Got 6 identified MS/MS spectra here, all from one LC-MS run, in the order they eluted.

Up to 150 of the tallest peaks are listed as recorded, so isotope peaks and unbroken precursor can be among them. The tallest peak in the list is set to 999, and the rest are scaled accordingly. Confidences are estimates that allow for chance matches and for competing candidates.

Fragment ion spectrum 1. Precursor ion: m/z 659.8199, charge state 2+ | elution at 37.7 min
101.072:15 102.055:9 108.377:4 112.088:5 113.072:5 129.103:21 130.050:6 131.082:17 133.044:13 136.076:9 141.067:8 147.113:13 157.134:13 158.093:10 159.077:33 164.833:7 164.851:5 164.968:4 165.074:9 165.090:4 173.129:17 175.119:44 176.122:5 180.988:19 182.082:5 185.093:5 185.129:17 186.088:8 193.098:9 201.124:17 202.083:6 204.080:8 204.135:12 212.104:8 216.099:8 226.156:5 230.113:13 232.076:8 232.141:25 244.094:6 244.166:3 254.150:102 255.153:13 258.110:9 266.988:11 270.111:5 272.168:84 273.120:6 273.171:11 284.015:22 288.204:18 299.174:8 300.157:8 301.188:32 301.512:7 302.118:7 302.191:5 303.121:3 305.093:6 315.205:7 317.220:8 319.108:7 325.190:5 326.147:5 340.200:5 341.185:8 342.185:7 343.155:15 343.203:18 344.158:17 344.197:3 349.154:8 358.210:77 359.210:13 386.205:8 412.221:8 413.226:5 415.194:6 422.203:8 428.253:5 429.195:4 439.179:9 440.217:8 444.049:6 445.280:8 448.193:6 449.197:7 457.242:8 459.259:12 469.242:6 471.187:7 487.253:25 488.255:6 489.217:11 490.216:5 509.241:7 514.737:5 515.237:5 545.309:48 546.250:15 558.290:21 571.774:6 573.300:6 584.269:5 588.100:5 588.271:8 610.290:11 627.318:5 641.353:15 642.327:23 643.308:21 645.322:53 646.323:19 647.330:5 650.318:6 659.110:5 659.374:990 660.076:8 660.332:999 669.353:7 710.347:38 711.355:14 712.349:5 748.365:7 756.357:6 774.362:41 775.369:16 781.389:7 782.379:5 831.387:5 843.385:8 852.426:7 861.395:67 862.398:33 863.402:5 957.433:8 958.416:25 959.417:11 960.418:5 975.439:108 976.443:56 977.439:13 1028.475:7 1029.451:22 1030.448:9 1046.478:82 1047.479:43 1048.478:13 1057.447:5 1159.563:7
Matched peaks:
immonium E 102.055
y1-H2O 129.103
a2 131.082
b2-H2O 141.067
y1 147.113
internal LA-CO 157.134
internal AN-CO 158.093
b2 159.077
internal SL-CO 173.129
internal LA 185.129
internal AN 186.088
internal SL 201.124
internal NS 202.083
y2 204.135
internal GPG 212.104
a3 244.166
b3-H2O 254.150
b3-H2O 13C 255.153
internal AEG 258.110
internal ANS 273.120
internal LAN 299.174
y3 301.188
y3 13C 302.191
a4 315.205
b4-H2O 325.190
y4-H2O 340.200
y4-NH3 341.185
b4 343.203
y4 358.210
y4 13C 359.210
internal SLAN 386.205
b5-NH3 440.217
b5 457.242
y5-H2O 469.242
y5 487.253
y5 13C 488.255
y11-H2O++ 514.737
y11-H2O++ 13C 515.237
y6 558.290
y12-NH3++ 571.774
y7-H2O 627.318
y7 645.322
y7 13C 646.323
y7 13C2 647.330
p-H2O++ 650.318
y8-H2O 756.357
y8 774.362
y8 13C 775.369
b9 831.387
y9-H2O 843.385
y9 861.395
y9 13C 862.398
y9 13C2 863.402
y10-H2O 957.433
y10-NH3 958.416
y10-NH3 13C 959.417
y10-NH3 13C2 960.418
y10 975.439
y10 13C 976.443
y10 13C2 977.439
y11-H2O 1028.475
y11-NH3 1029.451
y11-NH3 13C 1030.448
y11 1046.478
y11 13C 1047.479
y11 13C2 1048.478
y12 1159.563
Top candidate: ASLANSESAEGPGK isolated at M+1 (99%)
Calculated mass: 1316.6208 Da
Matched intensity: 31%
Cleavages seen: 12 of 13
Protein: Proline rich coiled-coil 2B (PRRC2B, A0A8V1AFE0)
Residues: 1487-1500

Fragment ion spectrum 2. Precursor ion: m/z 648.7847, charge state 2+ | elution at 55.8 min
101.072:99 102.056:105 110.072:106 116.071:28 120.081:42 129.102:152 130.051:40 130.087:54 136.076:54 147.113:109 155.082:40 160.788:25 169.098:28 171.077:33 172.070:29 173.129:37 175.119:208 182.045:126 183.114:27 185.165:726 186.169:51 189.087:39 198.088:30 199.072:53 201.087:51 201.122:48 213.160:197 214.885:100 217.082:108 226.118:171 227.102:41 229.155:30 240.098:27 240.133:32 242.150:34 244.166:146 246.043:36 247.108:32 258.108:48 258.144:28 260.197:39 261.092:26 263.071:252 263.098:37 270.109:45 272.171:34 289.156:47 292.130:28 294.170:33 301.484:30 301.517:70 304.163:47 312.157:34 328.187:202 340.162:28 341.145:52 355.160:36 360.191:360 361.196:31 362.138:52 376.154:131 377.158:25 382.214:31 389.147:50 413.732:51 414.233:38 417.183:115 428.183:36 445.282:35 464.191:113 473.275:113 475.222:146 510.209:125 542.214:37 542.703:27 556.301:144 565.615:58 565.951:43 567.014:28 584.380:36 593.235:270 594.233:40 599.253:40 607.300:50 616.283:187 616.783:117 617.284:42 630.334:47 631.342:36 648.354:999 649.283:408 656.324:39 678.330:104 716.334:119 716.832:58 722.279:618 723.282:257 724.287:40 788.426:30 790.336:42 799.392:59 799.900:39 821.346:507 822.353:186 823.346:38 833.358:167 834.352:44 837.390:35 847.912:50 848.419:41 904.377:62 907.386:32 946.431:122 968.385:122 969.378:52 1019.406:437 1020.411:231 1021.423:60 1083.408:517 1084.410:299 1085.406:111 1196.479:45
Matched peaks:
immonium E 102.056
y1 175.119
a2 185.165
a2 13C 186.169
b2 213.160
y2 304.163
b3 328.187
internal DM(ox)V 362.138
internal LDM(ox) 376.154
internal LDM(ox) 13C 377.158
y3 464.191
b4 475.222
y8-CH4SO++ 510.209
y8++ 542.214
y4 593.235
y4 13C 594.233
p-CH4SO++ 616.283
p-CH4SO++ 13C 616.783
p-CH4SO++ 13C2 617.284
y5 722.279
y5 13C 723.282
y5 13C2 724.287
y6 821.346
y6 13C 822.353
y7-CH4SO 904.377
y7 968.385
y8-CH4SO 1019.406
y8-CH4SO 13C 1020.411
y8-CH4SO 13C2 1021.423
y8 1083.408
y8 13C 1084.410
y8 13C2 1085.406
y9 1196.479
Top candidate: VLDM(ox)VEEC(cam)ER isolated at M+1 (99%)
Calculated mass: 1294.5533 Da
Matched intensity: 48%
Cleavages seen: 9 of 9
Protein: Tuftelin-interacting protein 11 (TFIP11, Q5ZII9)
Residues: 366-375

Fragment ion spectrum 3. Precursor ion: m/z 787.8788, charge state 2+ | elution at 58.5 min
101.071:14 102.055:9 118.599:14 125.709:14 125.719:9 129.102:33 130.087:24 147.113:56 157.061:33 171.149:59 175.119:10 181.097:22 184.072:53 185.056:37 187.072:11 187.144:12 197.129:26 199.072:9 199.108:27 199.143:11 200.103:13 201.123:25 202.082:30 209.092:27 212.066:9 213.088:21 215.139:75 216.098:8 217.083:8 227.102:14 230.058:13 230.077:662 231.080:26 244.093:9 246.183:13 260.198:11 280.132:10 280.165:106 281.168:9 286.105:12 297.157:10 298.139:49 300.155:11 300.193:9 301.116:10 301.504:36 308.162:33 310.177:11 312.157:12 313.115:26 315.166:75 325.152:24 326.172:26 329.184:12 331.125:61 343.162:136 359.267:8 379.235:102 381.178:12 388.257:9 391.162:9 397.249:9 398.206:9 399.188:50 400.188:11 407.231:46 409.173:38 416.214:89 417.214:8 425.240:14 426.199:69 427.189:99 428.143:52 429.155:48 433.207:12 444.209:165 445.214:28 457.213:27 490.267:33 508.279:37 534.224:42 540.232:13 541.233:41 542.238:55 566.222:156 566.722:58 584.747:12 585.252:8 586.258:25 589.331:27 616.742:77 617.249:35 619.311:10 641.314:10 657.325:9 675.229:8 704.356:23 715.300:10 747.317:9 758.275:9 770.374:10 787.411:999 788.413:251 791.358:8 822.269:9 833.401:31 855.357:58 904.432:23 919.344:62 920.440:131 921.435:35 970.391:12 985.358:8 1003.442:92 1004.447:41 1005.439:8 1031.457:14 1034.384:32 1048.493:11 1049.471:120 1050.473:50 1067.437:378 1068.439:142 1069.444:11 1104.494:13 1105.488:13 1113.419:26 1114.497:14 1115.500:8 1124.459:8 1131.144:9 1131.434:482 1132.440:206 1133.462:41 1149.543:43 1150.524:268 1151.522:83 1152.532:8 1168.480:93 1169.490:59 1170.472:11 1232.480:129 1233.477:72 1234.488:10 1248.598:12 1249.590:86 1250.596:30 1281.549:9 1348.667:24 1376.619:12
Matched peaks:
immonium Q 101.071
a1 102.055
y1-H2O 129.102
y1-NH3 130.087
y1 147.113
a2 199.108
b2-H2O 209.092
b2 227.102
y2 260.198
b3-H2O 308.162
b3 326.172
y3 388.257
b4-H2O 407.231
b4 425.240
b5-H2O 508.279
y5 589.331
y6 704.356
y7 833.401
y8 920.440
y8 13C 921.435
y9-H2O 1031.457
y9 1049.471
y9 13C 1050.473
y10 1150.524
y10 13C 1151.522
y10 13C2 1152.532
b11-NH3 1170.472
y11 1249.590
y11 13C 1250.596
y12 1348.667
Top candidate: EPVVTESEN(deam)NSQIK (95%)
Calculated mass: 1573.7471 Da
Error: -2.6 ppm
Matched intensity: 16%
Cleavages seen: 11 of 13
Protein: Anamorsin (CIAPIN1, Q5ZJA2)
Residues: 97-110

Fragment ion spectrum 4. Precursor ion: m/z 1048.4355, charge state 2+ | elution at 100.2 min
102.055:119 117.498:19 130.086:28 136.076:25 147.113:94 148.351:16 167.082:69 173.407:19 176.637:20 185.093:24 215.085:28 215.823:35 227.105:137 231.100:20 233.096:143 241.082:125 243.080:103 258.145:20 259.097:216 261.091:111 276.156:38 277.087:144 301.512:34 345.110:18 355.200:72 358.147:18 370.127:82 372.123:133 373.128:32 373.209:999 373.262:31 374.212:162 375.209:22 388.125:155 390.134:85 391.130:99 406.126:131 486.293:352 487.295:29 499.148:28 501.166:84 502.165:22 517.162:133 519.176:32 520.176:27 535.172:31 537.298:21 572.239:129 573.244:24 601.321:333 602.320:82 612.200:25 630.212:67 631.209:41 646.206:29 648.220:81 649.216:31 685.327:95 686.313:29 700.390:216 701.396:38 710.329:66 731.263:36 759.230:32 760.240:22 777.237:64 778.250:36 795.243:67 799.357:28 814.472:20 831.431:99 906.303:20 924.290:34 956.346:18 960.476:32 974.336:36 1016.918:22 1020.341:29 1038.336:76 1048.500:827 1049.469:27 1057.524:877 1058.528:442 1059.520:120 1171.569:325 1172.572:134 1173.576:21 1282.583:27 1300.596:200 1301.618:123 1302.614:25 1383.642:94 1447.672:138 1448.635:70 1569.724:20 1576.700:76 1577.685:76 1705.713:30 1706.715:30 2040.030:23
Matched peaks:
a1 102.055
y1-NH3 130.086
y1 147.113
internal PE 227.105
a2 233.096
b2-H2O 243.080
y2-H2O 258.145
b2 261.091
y2 276.156
internal EM(ox) 277.087
y3-H2O 355.200
b3-H2O 372.123
b3-H2O 13C 373.128
y3 373.209
y3 13C 374.212
b3 390.134
internal M(ox)EN 391.130
internal EEM(ox) 406.126
y4 486.293
y4 13C 487.295
b4-H2O 501.166
b4-H2O 13C 502.165
b4 519.176
b4 13C 520.176
internal EEEM(ox) 535.172
internal PEMVD 572.239
internal PEMVD 13C 573.244
y5 601.321
y5 13C 602.320
b5-H2O 630.212
b5 648.220
internal PEMVDL 685.327
y6 700.390
y6 13C 701.396
b6-H2O 777.237
y7 831.431
b7 924.290
y8 960.476
b8-CH4SO 974.336
b8-H2O 1020.341
b8 1038.336
y9 1057.524
y9 13C 1058.528
y10 1171.569
y10 13C 1172.572
y10 13C2 1173.576
y12-CH4SO 1383.642
y13 1576.700
Top candidate: EMEEEM(ox)ENPEMVDLPEK isolated at M+1 (99%)
Calculated mass: 2093.8479 Da
Matched intensity: 66%
Cleavages seen: 14 of 16

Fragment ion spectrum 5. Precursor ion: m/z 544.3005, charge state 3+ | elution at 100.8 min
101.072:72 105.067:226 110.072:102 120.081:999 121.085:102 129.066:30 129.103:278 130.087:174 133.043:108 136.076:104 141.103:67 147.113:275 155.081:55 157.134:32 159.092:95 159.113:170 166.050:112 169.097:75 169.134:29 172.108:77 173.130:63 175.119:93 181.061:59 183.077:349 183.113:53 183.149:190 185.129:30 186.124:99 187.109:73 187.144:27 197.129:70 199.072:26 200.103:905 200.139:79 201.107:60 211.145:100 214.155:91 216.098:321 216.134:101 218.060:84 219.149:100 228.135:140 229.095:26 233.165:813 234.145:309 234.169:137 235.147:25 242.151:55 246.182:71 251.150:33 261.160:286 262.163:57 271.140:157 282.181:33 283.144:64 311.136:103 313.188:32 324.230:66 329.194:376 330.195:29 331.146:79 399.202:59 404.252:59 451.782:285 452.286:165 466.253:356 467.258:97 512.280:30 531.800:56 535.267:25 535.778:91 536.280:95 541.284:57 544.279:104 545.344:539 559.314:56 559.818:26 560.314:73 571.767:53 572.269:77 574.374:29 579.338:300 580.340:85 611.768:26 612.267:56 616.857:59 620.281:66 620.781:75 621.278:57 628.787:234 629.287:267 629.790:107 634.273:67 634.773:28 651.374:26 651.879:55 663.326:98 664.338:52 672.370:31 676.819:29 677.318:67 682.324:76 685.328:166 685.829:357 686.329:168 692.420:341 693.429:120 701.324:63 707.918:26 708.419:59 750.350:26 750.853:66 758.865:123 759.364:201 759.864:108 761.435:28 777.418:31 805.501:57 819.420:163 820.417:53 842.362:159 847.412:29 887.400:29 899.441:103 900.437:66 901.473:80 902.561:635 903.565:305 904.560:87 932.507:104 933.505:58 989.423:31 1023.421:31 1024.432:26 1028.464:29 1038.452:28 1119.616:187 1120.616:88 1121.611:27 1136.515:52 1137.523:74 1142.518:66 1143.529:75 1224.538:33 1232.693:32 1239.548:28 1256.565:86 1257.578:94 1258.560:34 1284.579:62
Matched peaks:
immonium Q 101.072
immonium H 110.072
immonium C(cam) 133.043
a2 172.108
y1 175.119
b2-NH3 183.077
b2 200.103
b2 13C 201.107
b3 271.140
internal AQI 313.188
internal PII 324.230
y3 329.194
y3 13C 330.195
internal IGC(cam) 331.146
b4 399.202
y8++ 451.782
y8++ 13C 452.286
y4 466.253
y4 13C 467.258
b5 512.280
y9++ 531.800
y10++ 560.314
internal PIIIH 574.374
y5 579.338
y5 13C 580.340
y11++ 616.857
y12-NH3++ 672.370
y6 692.420
y6 13C 693.429
y7 805.501
y8 902.561
y8 13C 903.565
y8 13C2 904.560
y10 1119.616
y10 13C 1120.616
y10 13C2 1121.611
y11 1232.693
Top candidate: AQAQIGC(cam)PIIIHPGR (99%)
Calculated mass: 1629.8773 Da
Error: +1.4 ppm
Matched intensity: 33%
Cleavages seen: 12 of 14
Protein: N-acetyltaurine hydrolase (PTER, A0A8V0XHV6)
Residues: 190-204

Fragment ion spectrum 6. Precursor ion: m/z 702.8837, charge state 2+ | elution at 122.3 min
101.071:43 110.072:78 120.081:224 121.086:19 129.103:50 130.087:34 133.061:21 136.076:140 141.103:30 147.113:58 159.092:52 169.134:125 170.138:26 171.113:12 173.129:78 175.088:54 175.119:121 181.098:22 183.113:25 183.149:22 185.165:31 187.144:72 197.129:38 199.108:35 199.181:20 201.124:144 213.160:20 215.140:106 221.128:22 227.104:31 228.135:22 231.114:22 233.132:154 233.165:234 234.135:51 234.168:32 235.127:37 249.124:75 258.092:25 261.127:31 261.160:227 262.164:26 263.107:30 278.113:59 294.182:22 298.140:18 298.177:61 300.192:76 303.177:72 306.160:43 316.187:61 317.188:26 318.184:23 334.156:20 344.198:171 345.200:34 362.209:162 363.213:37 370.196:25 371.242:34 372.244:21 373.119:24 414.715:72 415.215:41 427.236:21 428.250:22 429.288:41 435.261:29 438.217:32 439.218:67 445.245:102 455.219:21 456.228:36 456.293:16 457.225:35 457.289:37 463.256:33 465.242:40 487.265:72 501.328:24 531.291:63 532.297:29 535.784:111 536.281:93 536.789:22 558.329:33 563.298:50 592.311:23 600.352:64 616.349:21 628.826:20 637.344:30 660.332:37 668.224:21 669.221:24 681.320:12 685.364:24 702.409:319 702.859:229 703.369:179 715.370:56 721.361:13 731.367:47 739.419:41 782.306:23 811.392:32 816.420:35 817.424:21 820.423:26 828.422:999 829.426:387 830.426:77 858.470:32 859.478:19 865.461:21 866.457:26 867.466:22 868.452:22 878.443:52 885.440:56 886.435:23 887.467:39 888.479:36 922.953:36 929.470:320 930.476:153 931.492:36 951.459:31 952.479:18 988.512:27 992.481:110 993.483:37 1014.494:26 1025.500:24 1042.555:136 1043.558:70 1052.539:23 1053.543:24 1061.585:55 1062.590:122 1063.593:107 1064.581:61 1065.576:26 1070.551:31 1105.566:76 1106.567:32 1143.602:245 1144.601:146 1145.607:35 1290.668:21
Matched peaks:
immonium Q 101.071
immonium F 120.081
immonium F 13C 121.086
internal TP-CO 171.113
y1 175.119
internal TP-H2O 181.098
internal TL-CO 187.144
internal TL-H2O 197.129
internal TP 199.108
internal TL 215.140
internal FT-CO 221.128
internal FT-H2O 231.114
a2 233.165
a2 13C 234.168
internal FT 249.124
b2 261.160
b2 13C 262.164
internal PAE 298.140
internal TLT-H2O 298.177
y2 303.177
internal TLT 316.187
internal TLT 13C 317.188
b3-H2O 344.198
b3-H2O 13C 345.200
b3 362.209
b3 13C 363.213
y7++ 414.715
y7++ 13C 415.215
internal FTLT 463.256
y8++ 465.242
y4 531.291
y4 13C 532.297
b5-H2O 558.329
y10-H2O++ 563.298
y5 660.332
y6 731.367
y7-NH3 811.392
y7 828.422
y7 13C 829.426
y7 13C2 830.426
y8 929.470
y8 13C 930.476
y9 1042.555
y9 13C 1043.558
y10 1143.602
y10 13C 1144.601
y10 13C2 1145.607
y11 1290.668
Top candidate: IFTLTPAEVEQR isolated at M+1 (99%)
Calculated mass: 1402.7456 Da
Matched intensity: 50%
Cleavages seen: 10 of 11
Protein: Sorting nexin-17 (SNX17, A0A8V0Y440)
Residues: 63-74

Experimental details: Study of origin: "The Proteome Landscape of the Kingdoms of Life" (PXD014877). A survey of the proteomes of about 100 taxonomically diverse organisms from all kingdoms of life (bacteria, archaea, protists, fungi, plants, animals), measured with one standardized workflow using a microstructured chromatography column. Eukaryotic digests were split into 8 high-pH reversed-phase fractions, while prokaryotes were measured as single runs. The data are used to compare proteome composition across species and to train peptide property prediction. Conditions of this sample: organism: Gallus gallus; fraction: high-pH fraction 7. The proteins underwent trypsin digestion. Run on Q Exactive, fragmented with HCD.